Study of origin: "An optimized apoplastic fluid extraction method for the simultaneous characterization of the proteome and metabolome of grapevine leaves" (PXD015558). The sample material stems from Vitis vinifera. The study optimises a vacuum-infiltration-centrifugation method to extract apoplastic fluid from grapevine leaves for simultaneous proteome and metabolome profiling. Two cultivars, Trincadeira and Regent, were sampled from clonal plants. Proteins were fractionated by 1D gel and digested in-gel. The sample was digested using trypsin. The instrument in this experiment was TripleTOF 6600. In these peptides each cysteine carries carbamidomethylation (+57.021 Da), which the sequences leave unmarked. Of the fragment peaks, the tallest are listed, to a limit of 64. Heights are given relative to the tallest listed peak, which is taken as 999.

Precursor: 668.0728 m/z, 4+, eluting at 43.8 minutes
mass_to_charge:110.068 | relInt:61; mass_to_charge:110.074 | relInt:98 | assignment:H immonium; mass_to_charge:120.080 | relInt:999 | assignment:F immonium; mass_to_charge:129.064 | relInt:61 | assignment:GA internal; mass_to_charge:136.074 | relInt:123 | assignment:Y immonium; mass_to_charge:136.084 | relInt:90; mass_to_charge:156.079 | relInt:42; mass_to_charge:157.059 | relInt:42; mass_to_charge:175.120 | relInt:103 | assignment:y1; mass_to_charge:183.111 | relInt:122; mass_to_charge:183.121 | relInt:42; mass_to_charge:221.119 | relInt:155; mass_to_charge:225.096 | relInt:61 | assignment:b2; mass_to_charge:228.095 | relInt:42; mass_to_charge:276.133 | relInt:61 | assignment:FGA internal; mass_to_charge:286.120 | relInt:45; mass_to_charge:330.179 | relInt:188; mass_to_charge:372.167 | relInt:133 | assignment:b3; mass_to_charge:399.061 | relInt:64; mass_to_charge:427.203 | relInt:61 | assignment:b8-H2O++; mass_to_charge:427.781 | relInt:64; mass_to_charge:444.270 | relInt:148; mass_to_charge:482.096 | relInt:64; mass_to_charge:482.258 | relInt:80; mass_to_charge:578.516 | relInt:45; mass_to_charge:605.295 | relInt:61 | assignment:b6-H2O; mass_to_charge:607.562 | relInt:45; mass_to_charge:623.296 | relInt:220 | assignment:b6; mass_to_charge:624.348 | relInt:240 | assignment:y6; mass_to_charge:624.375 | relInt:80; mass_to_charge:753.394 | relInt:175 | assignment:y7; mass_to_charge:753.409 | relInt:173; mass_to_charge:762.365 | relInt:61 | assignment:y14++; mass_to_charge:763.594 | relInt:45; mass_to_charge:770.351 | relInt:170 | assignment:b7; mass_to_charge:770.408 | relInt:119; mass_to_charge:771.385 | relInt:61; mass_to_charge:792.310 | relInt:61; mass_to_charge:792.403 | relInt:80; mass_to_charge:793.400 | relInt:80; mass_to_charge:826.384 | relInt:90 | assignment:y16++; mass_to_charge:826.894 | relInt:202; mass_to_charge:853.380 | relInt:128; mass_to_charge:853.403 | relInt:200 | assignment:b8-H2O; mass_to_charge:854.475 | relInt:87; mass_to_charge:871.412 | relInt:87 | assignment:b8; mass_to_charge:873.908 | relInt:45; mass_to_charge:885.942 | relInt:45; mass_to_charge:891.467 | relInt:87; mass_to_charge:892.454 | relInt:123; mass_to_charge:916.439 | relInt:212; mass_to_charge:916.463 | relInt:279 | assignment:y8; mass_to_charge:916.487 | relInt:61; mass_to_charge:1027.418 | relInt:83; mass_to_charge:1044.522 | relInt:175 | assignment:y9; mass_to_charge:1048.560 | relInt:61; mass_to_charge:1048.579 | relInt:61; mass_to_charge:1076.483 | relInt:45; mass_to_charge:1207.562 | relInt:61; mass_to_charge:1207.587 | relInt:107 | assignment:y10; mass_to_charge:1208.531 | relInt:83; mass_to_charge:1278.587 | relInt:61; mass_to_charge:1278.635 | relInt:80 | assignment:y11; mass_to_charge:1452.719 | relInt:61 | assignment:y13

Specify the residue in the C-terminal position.
Arginine, i.e. R.

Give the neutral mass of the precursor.
2668.262 Da, the result of (m/z minus 1.00728) times 4.

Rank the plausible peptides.
HSFPPGFTFGAASSAYQYEGAAHLR [high, 99%]

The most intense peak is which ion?
The signal at m/z 120.080 corresponds to F immonium, namely the immonium ion of phenylalanine.